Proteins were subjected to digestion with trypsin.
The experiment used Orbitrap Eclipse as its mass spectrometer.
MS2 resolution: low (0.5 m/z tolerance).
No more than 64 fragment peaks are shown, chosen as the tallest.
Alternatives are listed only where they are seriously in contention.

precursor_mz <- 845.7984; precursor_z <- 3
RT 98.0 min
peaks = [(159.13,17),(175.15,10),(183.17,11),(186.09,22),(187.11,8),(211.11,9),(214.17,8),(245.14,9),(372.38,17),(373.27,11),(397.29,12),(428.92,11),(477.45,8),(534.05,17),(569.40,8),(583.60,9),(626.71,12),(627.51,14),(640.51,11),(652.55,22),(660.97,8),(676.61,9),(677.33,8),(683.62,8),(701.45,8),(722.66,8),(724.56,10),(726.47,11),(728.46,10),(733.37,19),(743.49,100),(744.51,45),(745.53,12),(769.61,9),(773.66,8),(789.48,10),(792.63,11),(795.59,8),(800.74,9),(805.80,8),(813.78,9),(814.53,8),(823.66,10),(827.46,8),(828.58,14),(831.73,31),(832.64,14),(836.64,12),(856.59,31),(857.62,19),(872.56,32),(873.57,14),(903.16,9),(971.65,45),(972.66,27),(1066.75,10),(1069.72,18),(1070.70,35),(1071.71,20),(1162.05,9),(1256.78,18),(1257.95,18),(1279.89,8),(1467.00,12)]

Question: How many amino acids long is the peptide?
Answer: Peptide length = 21 residues.

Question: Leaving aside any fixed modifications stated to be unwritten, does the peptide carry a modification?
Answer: Yes. Reportable: oxidation on M4.

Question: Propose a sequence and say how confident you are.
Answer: NVPM[+15.9949]KEILQPLWVVEPPNFLR (99%)

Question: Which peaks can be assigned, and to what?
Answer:
- 175.15: y1
- 743.49: y6
- 372.38: y6(2+)
- 872.56: y7
- 971.65: y8
- 1070.70: y9
- 1256.78: y10
- 1467.00: y12
- 1162.05: y19(2+)
- 214.17: b2
- 828.58: b7
- 1069.72: b9
- 1279.89: b11
- 640.51: b11(2+)
- 726.47: y6-NH3
- 477.45: y8-H2O(2+)
- 676.61: y11-H2O(2+)
- 569.40: b5-NH3
- 724.56: b12-H2O(2+)
- 823.66: b14-H2O(2+)
- 159.13: immonium W
- 744.51: y6 M+1
- 873.57: y7 M+1
- 972.66: y8 M+1
- 1071.71: y9 M+1